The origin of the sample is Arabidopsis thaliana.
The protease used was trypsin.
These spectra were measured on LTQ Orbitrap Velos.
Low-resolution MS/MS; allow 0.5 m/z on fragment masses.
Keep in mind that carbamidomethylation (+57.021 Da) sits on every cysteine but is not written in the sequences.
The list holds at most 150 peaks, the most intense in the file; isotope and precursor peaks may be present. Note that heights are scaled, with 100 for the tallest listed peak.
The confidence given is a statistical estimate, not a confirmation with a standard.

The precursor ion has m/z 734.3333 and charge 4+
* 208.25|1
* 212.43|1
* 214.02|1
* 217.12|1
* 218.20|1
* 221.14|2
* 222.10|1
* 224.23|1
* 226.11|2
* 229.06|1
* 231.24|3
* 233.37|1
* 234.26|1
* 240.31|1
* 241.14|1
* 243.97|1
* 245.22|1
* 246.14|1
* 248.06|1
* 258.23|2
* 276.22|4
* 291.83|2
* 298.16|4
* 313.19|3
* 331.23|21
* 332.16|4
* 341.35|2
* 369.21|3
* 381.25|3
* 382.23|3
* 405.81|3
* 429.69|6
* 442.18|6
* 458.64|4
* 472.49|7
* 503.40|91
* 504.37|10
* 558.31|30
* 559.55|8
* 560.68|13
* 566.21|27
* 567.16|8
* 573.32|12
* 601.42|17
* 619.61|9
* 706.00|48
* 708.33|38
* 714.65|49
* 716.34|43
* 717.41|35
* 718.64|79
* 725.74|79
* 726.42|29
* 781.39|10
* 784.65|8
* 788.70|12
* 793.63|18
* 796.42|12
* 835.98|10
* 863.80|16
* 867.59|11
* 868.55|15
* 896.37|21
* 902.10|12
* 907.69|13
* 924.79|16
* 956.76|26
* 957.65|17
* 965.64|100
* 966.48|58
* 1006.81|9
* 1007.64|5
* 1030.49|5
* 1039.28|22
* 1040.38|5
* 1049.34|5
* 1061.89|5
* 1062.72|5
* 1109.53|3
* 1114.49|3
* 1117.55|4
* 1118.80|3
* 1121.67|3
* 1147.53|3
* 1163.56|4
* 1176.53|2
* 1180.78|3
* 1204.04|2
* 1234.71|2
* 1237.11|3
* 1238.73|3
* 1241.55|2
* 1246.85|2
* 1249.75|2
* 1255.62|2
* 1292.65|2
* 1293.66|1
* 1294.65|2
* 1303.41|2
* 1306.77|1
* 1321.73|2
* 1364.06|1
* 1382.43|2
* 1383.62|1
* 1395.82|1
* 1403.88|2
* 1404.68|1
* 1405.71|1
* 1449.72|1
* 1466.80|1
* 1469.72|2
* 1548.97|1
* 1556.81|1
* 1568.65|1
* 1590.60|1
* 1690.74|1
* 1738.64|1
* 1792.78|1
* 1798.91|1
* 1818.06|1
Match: N[Deamidated]GNM[Oxidation]NHKPQYPHSYEDFKGDVQPSK
Probability: 0.50
Other candidates: NGNM[Oxidation]NHKPQ[Deamidated]YPHSYEDFKGDVQPSK (0.15); NGN[Deamidated]M[Oxidation]NHKPQYPHSYEDFKGDVQPSK (0.10); NGNM[Oxidation]N[Deamidated]HKPQYPHSYEDFKGDVQPSK (0.10)
Positional isomers that this scan does not fully resolve.
Precursor neutral mass: 2933.304 Da
Ions assigned, taking the likeliest candidate: 331.23 [y3], 558.31 [y5], 429.69 [y8^2], 503.40 [y9^2], 560.68 [y10^2], 867.59 [y15^2], 708.33 [y18^3], 601.42 [b10^2], 718.64 [b12^2], 907.69 [b15^2], 965.64 [b16^2], 1039.28 [b17^2], 1238.73 [b21^2], 313.19 [y3-H2O], 442.18 [y4-NH3], 796.42 [y20^3 or b7-NH3], 956.76 [b16-H2O^2 or b16-NH3^2]